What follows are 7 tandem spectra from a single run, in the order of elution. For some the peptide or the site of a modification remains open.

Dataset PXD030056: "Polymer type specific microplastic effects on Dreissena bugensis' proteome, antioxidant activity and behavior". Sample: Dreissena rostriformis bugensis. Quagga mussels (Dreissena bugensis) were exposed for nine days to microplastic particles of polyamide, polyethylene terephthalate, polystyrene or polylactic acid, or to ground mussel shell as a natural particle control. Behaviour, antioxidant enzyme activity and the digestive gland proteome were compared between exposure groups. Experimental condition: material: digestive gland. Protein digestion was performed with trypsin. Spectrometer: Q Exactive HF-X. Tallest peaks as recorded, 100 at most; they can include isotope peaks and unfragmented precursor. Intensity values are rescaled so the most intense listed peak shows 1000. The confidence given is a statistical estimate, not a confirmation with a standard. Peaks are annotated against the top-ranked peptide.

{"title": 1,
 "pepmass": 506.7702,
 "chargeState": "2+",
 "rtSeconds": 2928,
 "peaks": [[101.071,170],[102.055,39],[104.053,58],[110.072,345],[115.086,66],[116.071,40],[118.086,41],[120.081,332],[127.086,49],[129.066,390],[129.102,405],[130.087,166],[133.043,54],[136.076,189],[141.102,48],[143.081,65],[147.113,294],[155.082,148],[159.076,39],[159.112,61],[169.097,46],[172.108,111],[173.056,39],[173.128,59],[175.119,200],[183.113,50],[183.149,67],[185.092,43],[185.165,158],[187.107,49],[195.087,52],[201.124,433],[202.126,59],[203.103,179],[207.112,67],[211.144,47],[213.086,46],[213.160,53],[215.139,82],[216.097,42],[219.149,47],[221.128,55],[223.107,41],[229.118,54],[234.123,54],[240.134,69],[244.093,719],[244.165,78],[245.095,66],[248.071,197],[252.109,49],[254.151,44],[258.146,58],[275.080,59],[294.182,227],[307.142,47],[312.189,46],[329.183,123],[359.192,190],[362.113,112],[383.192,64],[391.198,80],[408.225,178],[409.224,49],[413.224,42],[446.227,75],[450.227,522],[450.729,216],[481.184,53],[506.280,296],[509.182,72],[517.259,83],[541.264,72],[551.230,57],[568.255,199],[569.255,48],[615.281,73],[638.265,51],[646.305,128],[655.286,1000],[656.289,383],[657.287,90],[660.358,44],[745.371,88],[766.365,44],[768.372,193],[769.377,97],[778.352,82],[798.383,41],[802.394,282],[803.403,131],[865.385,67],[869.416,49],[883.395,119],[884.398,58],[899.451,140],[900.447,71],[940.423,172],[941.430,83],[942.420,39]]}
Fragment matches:
m/z 147.113: y1 +K
m/z 359.192: y3 +PD
m/z 446.227: y4 +S
m/z 517.259: y5 +A
m/z 646.305: y6 +E
m/z 745.371: y7 +V
m/z 802.394: y8 +G
m/z 899.451: y9 +P
m/z 450.227: y9^2+
m/z 211.144: b2 +IP
m/z 129.102: y1-H2O
m/z 130.087: y1-NH3
m/z 183.149: a2
m/z 102.055: immonium E
m/z 450.729: y9^2+ M+1
m/z 803.403: y8 M+1
m/z 900.447: y9 M+1
Best candidate: IPGVEASPDK [0.99]
Chemical formula: C44H73N11O16
Bonds covered: 8 of 9
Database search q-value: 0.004
Precursor neutral mass: 1011.526 Da
Order not fixed by the main ion series: P8-D9

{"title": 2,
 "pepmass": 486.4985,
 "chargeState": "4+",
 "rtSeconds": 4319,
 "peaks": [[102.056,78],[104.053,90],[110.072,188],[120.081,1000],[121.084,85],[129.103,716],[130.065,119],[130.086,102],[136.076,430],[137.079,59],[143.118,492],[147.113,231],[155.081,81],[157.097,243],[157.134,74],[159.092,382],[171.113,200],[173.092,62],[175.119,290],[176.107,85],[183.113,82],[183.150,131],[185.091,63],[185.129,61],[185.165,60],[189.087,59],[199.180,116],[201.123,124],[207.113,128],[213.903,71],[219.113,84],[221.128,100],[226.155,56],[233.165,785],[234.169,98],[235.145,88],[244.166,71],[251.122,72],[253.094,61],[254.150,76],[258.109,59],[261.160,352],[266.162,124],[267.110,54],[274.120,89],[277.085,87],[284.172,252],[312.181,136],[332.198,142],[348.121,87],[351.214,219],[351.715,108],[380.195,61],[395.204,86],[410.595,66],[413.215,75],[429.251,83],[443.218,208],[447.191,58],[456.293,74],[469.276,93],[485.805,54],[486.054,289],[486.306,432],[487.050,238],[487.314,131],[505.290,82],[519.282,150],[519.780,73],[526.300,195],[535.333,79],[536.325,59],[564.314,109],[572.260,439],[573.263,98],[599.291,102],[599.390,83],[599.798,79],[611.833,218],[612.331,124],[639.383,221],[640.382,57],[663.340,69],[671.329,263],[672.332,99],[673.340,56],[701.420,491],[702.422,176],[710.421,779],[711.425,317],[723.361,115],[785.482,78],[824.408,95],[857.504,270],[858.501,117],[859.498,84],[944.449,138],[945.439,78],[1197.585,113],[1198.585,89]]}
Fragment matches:
m/z 175.119: y1 +R
m/z 312.181: y2 +H
m/z 443.218: y3 +M
m/z 572.260: y4 +E
m/z 671.329: y5 +V
m/z 944.449: y7 +SW
m/z 1197.585: y10 +PGV
m/z 599.291: y10^2+
m/z 663.340: y11^2+ +K
m/z 171.113: b2 +AV
m/z 413.215: b8-NH3^2+
m/z 143.118: a2
m/z 254.150: int(PGV)
m/z 348.121: int(MES)
m/z 447.191: int(VMES)
m/z 102.056: immonium E
m/z 104.053: immonium M
m/z 110.072: immonium H
m/z 159.092: immonium W
m/z 573.263: y4 M+1
m/z 599.798: y10^2+ M+1
m/z 672.332: y5 M+1
m/z 673.340: y5 M+2
m/z 1198.585: y10 M+1
Best candidate: AVMESVKPGVSWVEMHR via the M+1 peak [0.99]
Chemical formula: C85H136N24O24S2
Bonds covered: 9 of 16
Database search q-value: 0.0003
Precursor neutral mass: 1941.965 Da (M+1 peak)
Order not fixed by the main ion series: A1-V2, M3-V6, P8-V10, S11-W12

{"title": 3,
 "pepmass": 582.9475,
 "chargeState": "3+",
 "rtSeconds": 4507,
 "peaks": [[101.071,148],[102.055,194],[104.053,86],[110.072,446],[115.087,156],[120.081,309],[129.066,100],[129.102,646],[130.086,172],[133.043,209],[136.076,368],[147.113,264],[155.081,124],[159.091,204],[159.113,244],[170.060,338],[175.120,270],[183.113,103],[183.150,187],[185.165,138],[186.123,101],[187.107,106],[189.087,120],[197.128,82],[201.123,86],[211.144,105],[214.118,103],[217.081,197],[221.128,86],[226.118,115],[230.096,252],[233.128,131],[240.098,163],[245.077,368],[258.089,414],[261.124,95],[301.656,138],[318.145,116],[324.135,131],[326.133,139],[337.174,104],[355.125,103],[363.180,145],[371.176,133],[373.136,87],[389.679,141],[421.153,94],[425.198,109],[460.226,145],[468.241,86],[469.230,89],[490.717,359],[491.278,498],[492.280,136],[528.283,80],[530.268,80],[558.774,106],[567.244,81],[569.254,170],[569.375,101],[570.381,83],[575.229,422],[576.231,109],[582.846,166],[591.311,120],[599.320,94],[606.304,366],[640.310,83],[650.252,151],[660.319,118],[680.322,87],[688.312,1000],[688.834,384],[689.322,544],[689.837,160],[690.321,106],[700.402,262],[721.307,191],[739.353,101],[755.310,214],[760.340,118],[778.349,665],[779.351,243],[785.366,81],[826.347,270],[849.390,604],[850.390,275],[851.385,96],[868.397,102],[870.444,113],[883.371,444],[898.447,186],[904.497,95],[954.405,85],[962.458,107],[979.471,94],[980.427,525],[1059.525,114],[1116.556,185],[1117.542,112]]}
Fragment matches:
m/z 147.113: y1 +K
m/z 491.278: y4 +GMR
m/z 606.304: y5 +D
m/z 778.349: y7 +GD
m/z 389.679: y7^2+
m/z 849.390: y8 +A
m/z 425.198: y8^2+
m/z 1059.525: y10 +PL
m/z 530.268: y10^2+
m/z 1116.556: y11 +G
m/z 558.774: y11^2+
m/z 640.310: y12^2+ +Y
m/z 688.834: y13^2+ +P
m/z 211.144: b2 +IP
m/z 371.176: b3 +C[Carbamidomethyl]
m/z 688.312: b6 +PYG
m/z 785.366: b7 +P
m/z 898.447: b8 +L
m/z 129.102: y1-H2O
m/z 130.086: y1-NH3
m/z 760.340: y7-H2O
m/z 680.322: y13-NH3^2+
m/z 183.150: a2
m/z 660.319: a6
m/z 318.145: int(PYG)
m/z 421.153: int(C[Carbamidomethyl]PY)
m/z 528.283: int(PYGPL)
m/z 569.254: int(PLAGDD)
m/z 575.229: int(PC[Carbamidomethyl]PYG)
m/z 599.320: int(PYGPLA)
m/z 104.053: immonium M
m/z 133.043: immonium C(cam)
m/z 136.076: immonium Y
m/z 492.280: y4 M+1
m/z 576.231: int(PC[Carbamidomethyl]PYG) M+1
m/z 779.351: y7 M+1
m/z 850.390: y8 M+1
Best candidate: IPC[Carbamidomethyl]PYGPLAGDDGMRK [0.75]; alternatively something unlisted [0.25]
Precursor neutral mass: 1745.821 Da

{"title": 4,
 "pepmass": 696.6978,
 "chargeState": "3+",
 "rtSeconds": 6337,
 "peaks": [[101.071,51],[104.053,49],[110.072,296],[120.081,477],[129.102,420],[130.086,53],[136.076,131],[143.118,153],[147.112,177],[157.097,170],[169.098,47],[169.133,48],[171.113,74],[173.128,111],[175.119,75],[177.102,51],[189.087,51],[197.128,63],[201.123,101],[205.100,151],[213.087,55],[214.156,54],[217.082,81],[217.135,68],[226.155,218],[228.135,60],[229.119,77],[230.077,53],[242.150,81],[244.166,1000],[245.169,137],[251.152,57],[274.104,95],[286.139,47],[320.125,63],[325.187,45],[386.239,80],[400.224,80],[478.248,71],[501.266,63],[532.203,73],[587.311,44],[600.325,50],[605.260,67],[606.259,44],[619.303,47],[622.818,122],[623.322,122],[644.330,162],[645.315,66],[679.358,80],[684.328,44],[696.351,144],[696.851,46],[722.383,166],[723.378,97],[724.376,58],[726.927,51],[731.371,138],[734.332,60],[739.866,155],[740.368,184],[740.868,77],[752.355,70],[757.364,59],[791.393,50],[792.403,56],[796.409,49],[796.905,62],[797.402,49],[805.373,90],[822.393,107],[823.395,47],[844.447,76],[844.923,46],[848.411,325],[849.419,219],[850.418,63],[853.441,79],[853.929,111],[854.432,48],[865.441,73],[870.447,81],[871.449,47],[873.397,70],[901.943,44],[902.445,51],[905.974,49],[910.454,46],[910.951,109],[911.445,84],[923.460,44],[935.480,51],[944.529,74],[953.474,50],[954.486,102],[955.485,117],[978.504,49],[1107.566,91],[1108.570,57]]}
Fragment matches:
m/z 147.112: y1 +K
m/z 244.166: y2 +P
m/z 386.239: y4 +AA
m/z 501.266: y5 +N[Deamidated]
m/z 600.325: y6 +V
m/z 731.371: y7 +M
m/z 844.447: y8 +I
m/z 171.113: b2 +GL
m/z 286.139: b3 +D
m/z 752.355: b7
m/z 865.441: b8 +I
m/z 1107.566: b10 +IE
m/z 622.818: b11^2+ +H
m/z 679.358: b12^2+ +I
m/z 129.102: y1-H2O
m/z 130.086: y1-NH3
m/z 226.155: y2-H2O
m/z 143.118: a2
m/z 104.053: immonium M
m/z 110.072: immonium H
m/z 245.169: y2 M+1
m/z 623.322: b11^2+ M+1
m/z 1108.570: b10 M+1
Best candidate: GLDTDHLIIEHIMVN[Deamidated]AAPK [0.98]
Chemical formula: C92H150N24O29S
Bonds covered: 12 of 18
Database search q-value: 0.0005
Precursor neutral mass: 2087.072 Da
Order not fixed by the main ion series: G1-L2, T4-L7, I9-E10

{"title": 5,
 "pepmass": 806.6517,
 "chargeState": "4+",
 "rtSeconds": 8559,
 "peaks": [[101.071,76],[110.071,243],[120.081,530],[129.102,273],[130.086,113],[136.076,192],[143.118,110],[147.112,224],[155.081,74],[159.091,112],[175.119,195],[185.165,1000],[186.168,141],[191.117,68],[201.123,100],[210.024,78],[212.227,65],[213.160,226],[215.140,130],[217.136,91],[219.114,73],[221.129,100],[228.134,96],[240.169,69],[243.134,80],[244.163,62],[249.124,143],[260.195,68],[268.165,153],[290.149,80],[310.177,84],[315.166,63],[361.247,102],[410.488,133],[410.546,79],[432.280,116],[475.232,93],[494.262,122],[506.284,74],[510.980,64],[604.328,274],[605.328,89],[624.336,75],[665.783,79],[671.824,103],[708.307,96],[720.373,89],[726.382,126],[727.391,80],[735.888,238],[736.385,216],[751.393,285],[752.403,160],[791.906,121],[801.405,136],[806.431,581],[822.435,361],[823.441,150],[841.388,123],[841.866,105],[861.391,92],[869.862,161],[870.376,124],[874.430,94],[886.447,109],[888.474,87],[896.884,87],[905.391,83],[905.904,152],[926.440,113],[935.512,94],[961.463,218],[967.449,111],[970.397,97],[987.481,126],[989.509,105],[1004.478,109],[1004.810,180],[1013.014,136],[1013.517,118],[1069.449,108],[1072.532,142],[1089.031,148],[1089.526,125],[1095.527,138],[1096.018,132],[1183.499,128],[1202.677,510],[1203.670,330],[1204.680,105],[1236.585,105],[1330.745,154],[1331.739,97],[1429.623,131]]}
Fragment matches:
m/z 147.112: y1 +K
m/z 260.195: y2 +L
m/z 361.247: y3 +T
m/z 432.280: y4 +A
m/z 604.328: y6 +GD
m/z 751.393: y7 +F
m/z 822.435: y8 +A
m/z 935.512: y9 +I
m/z 1202.677: y12 +PGI
m/z 1330.745: y14 +GA
m/z 791.906: y16^2+ +DH
m/z 1004.478: y29^3+
m/z 213.160: b2 +VI
m/z 801.405: b23^3+
m/z 129.102: y1-H2O
m/z 130.086: y1-NH3
m/z 1013.014: y20-H2O^2+
m/z 310.177: b3-H2O
m/z 967.449: b18-NH3^2+
m/z 185.165: a2
m/z 155.081: int(GP)
m/z 191.117: int(AF-CO)
m/z 215.140: int(TL)
m/z 219.114: int(AF)
m/z 268.165: int(PGI)
m/z 110.071: immonium H
m/z 120.081: immonium F
m/z 186.168: a2 M+1
m/z 605.328: y6 M+1
m/z 823.441: y8 M+1
m/z 1004.810: y29^3+ M+1
m/z 1013.517: y20-H2O^2+ M+1
m/z 1203.670: y12 M+1
m/z 1204.680: y12 M+2
m/z 1331.739: y14 M+1
Best candidate: VIDSGPNDHVFVN[Deamidated]FVDHGAPGIIAFGDATLK [0.40]; alternatively VIDSGPN[Deamidated]DHVFVNFVDHGAPGIIAFGDATLK [0.40]; alternatively VIDSGPNDHVFVNFVDHGAPGIIAFGDATLK via the M+1 peak [0.10]
Precursor neutral mass: 3222.578 Da

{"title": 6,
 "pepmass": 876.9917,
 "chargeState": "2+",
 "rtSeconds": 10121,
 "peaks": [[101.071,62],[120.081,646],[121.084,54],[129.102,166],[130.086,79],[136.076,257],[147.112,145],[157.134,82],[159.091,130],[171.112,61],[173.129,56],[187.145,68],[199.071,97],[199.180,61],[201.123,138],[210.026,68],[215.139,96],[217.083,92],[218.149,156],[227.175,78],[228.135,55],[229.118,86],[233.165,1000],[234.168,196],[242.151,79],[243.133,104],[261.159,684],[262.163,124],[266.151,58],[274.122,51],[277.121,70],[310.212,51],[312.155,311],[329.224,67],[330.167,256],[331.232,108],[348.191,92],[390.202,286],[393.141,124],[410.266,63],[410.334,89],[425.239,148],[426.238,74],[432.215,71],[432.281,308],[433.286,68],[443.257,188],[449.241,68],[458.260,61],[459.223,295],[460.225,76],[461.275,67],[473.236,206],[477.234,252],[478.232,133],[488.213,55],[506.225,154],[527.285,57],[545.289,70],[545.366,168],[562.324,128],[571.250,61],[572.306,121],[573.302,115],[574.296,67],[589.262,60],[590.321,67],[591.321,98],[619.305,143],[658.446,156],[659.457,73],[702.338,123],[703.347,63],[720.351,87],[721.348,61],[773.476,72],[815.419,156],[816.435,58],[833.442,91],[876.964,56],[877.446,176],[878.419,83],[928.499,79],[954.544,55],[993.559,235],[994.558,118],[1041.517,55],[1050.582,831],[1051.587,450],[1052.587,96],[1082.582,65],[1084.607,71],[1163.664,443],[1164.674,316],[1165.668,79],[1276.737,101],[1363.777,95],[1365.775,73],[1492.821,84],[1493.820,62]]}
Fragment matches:
m/z 147.112: y1 +K
m/z 218.149: y2 +A
m/z 331.232: y3 +L
m/z 432.281: y4 +T
m/z 545.366: y5 +I
m/z 658.446: y6 +I
m/z 773.476: y7 +D
m/z 993.559: y9 +GY
m/z 1050.582: y10 +G
m/z 1163.664: y11 +L
m/z 1276.737: y12 +L
m/z 1363.777: y13 +S
m/z 1492.821: y14 +E
m/z 261.159: b2 +FI
m/z 390.202: b3 +E
m/z 477.234: b4 +S
m/z 590.321: b5 +L
m/z 129.102: y1-H2O
m/z 130.086: y1-NH3
m/z 201.123: y2-NH3
m/z 459.223: b4-H2O
m/z 572.306: b5-H2O
m/z 233.165: a2
m/z 449.241: a4
m/z 562.324: a5
m/z 171.112: int(LG)
m/z 187.145: int(IT-CO)
m/z 199.071: int(ES-H2O)
m/z 199.180: int(LL-CO)
m/z 215.139: int(IT)
m/z 217.083: int(ES)
m/z 227.175: int(LL)
m/z 228.135: int(LGG)
m/z 229.118: int(DI)
m/z 243.133: int(IE)
m/z 312.155: int(IES-H2O)
m/z 330.167: int(IES)
m/z 393.141: int(GGYD)
m/z 120.081: immonium F
m/z 136.076: immonium Y
m/z 121.084: immonium F M+1
m/z 234.168: a2 M+1
m/z 262.163: b2 M+1
m/z 433.286: y4 M+1
m/z 460.225: b4-H2O M+1
m/z 478.232: b4 M+1
m/z 994.558: y9 M+1
m/z 1051.587: y10 M+1
m/z 1052.587: y10 M+2
m/z 1164.674: y11 M+1
m/z 1165.668: y11 M+2
m/z 1493.820: y14 M+1
Best candidate: FIESLLGGYDIITLAK [0.75]; alternatively something unlisted [0.25]
Precursor neutral mass: 1751.969 Da

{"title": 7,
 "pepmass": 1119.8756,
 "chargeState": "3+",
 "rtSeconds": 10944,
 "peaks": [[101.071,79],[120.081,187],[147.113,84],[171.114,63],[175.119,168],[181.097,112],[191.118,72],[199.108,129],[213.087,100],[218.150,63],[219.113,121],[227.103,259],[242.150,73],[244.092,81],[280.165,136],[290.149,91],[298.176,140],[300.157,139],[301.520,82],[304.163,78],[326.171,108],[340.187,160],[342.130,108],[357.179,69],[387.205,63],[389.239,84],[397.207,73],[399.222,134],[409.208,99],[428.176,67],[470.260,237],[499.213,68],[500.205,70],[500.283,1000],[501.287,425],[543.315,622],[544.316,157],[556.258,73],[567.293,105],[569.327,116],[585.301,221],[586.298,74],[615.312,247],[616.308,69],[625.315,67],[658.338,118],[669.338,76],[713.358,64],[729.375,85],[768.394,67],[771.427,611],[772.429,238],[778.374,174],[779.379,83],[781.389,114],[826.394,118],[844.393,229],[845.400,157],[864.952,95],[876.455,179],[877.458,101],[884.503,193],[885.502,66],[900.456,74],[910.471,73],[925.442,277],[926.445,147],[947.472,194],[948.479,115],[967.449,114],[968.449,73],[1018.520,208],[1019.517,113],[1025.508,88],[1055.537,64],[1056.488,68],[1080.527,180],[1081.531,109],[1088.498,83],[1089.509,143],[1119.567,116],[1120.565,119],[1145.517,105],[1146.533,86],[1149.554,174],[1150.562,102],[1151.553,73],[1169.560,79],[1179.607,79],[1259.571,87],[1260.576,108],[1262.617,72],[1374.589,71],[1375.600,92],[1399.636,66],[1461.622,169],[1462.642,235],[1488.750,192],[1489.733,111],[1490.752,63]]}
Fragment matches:
m/z 175.119: y1 +R
m/z 304.163: y2 +E
m/z 500.283: y4 +PV
m/z 615.312: y5 +D
m/z 778.374: y6 +Y
m/z 925.442: y7 +F
m/z 1088.498: y8 +Y
m/z 1145.517: y9 +G
m/z 1259.571: y10 +N
m/z 1374.589: y11 +D
m/z 1461.622: y12 +S
m/z 219.113: b2 +AF
m/z 290.149: b3 +A
m/z 781.389: b7
m/z 967.449: b9 +AD
m/z 1080.527: b10 +L
m/z 1179.607: b11 +V
m/z 191.118: a2
m/z 280.165: int(VPT-H2O)
m/z 298.176: int(VPT)
m/z 300.157: int(LAD)
m/z 326.171: int(PVE)
m/z 399.222: int(ADLV)
m/z 101.071: immonium Q
m/z 120.081: immonium F
m/z 501.287: y4 M+1
m/z 779.379: y6 M+1
m/z 926.445: y7 M+1
m/z 968.449: b9 M+1
m/z 1081.531: b10 M+1
m/z 1089.509: y8 M+1
m/z 1260.576: y10 M+1
m/z 1375.600: y11 M+1
Best candidate: AFAQSYLADLVPTVFGTLSDNGYFYDPVER via the M+2 peak [0.98]
Chemical formula: C156H223N35O48
Bonds covered: 17 of 29
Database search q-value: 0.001
Precursor neutral mass: 3356.605 Da (M+2 peak)
Order not fixed by the main ion series: A1-F2, Q4-L7, A8-D9, P12-L18, P27-V28